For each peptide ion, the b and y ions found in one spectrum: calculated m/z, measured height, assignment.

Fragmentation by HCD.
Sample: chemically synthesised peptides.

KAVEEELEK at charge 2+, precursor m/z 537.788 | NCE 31
147.113 31 y1
200.139 13 b2
276.155 16 y2
299.208 10 b3
389.239 18 y3
428.250 4 b4
518.282 12 y4
557.293 4 b5
647.325 19 y5
686.336 16 b6
776.367 37 y6
799.420 16 b7
875.436 81 y7
928.462 21 b8
946.473 100 y8

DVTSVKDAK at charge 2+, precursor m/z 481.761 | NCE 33
147.113 43 y1
215.103 25 b2
218.150 58 y2
316.150 8 b3
333.177 10 y3
374.714 24 y7++
424.248 6 y8++
461.272 20 y4
560.340 16 y5
647.372 37 y6
745.373 24 b7
748.420 100 y7

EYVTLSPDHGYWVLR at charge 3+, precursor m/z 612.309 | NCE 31
175.119 13 y1
288.203 2 y2
293.113 21 b2
387.271 5 y3
465.751 30 y7++
523.264 9 y8++
571.791 78 y9++
573.351 7 y4
606.313 10 b5
615.307 100 y10++
671.849 20 y11++
722.373 62 y12++
736.414 9 y5
771.907 24 y13++
793.436 29 y6
930.494 18 y7
1045.521 9 y8
1142.574 21 y9
1229.606 8 y10

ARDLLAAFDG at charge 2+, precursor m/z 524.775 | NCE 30
191.066 39 y2
320.692 5 b6++
338.135 13 y3
343.172 2 b3
356.211 6 b7++
409.172 2 y4
456.257 4 b4
569.341 22 b5
640.378 50 b6
711.415 100 b7
858.483 32 b8

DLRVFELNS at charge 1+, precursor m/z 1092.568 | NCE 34
220.093 2 y2
229.118 7 b2
333.177 2 y3
385.219 15 b3
462.219 1 y4
484.288 4 b4
609.288 3 y5
631.356 3 b5
760.399 17 b6
864.457 5 y7
873.483 7 b7
977.541 100 y8
987.526 14 b8

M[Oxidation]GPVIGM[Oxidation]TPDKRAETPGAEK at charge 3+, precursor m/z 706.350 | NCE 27
147.113 6 y1
205.064 9 b2
401.185 15 b4
501.267 3 y5
514.269 18 b5
543.799 33 y10++
649.839 3 y12++
700.362 15 y13++
773.880 6 y14++
802.394 100 y8
858.933 42 y16++
908.467 9 y17++
956.993 24 y18++
985.504 12 y19++
1031.454 6 b10

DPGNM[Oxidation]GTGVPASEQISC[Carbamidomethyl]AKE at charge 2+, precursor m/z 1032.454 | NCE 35
213.087 12 b2
270.108 15 b3
276.155 39 y2
347.193 20 y3
384.151 34 b4
507.223 28 y4
531.187 25 b5
588.208 10 b6
594.255 69 y5
610.285 5 y11++
689.256 11 b7
707.339 22 y6
746.277 21 b8
767.364 1 y15++
835.398 14 y7
845.346 47 b9
926.414 3 y18++
964.440 6 y8
974.941 2 y19++
1013.436 2 b11
1051.472 15 y9
1122.510 5 y10
1219.562 100 y11
1318.631 3 y12
1375.652 7 y13
1533.721 2 y15

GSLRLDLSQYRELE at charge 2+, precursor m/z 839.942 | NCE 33
145.061 3 b2
148.060 12 y1
258.145 2 b3
261.145 11 y2
378.224 1 b7++
390.187 2 y3
414.246 28 b4
421.740 1 b8++
485.769 3 b9++
527.330 7 b5
546.288 11 y4
567.301 2 b10++
642.357 100 b6
645.352 39 b11++
709.352 13 y5
709.873 45 b12++
711.373 7 y11++
755.441 16 b7
766.415 31 b13++
767.915 8 y12++
837.410 8 y6
842.473 11 b8
924.442 22 y7
970.532 23 b9
1037.526 62 y8
1133.595 8 b10
1152.553 21 y9
1265.637 24 y10

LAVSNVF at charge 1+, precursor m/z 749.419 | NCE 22
166.086 6 y1
265.155 4 y2
284.197 2 b3
371.229 3 b4
379.198 3 y3
466.230 12 y4
485.272 26 b5
565.298 8 y5
584.340 100 b6

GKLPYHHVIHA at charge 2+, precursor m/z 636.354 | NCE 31
186.124 67 b2
227.114 66 y2
299.208 58 b3
340.198 15 y3
357.196 4 y6++
439.266 6 y4
487.254 54 y8++
543.796 36 y9++
576.325 17 y5
591.830 26 b10++
713.384 17 y6
833.442 5 b7
876.448 6 y7
932.510 16 b8
973.500 100 y8
1045.594 31 b9
1086.584 11 y9

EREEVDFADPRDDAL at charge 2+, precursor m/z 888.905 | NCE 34
286.151 3 b2
415.194 1 b3
544.236 3 b4
686.347 100 y6
758.332 17 b6
787.840 2 b13++
976.437 2 b8
1019.479 9 y9
1091.464 58 b9

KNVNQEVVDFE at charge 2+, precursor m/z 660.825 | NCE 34
148.060 76 y1
243.145 4 b2
292.661 3 b5++
295.129 100 y2
342.214 18 b3
357.182 26 b6++
406.717 7 b7++
410.156 7 y3
456.257 9 b4
509.224 3 y4
584.315 14 b5
713.358 39 b6
812.426 39 b7
911.495 15 b8
1026.521 44 b9
1173.590 2 b10

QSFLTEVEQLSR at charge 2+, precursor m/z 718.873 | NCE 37
175.119 19 y1
216.098 22 b2
262.151 13 y2
363.166 24 b3
375.235 10 y3
476.250 2 b4
503.294 30 y4
632.336 34 y5
731.405 50 y6
860.447 49 y7
961.495 100 y8
1074.579 39 y9
1221.647 30 y10
1308.679 11 y11